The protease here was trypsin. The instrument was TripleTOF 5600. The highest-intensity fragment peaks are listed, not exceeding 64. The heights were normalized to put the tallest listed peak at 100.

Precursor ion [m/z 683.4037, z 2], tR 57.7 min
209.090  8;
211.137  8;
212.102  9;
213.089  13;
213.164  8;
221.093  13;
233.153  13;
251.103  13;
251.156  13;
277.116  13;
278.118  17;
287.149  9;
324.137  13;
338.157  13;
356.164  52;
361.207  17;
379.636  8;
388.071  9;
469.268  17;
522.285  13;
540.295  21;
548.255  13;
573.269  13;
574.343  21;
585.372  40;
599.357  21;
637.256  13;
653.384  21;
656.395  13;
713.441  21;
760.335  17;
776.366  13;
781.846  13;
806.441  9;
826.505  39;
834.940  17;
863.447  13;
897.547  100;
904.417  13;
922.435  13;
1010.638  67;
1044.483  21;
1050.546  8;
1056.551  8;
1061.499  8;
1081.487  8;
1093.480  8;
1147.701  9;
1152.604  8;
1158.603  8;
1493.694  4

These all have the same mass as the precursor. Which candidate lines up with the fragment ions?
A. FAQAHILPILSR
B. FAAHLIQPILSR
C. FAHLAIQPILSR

C, FAHLAIQPILSR. The counts of b and y ions that match are 3 for A, 7 for B and 9 for C.

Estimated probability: 0.99
Peak labels: 585.37 y5, 713.44 y6, 826.51 y7, 897.55 y8, 1010.64 y9, 1147.70 y10, 574.34 y10++, 540.30 b5, 653.38 b6, 338.16 b3-H2O, 522.29 b5-H2O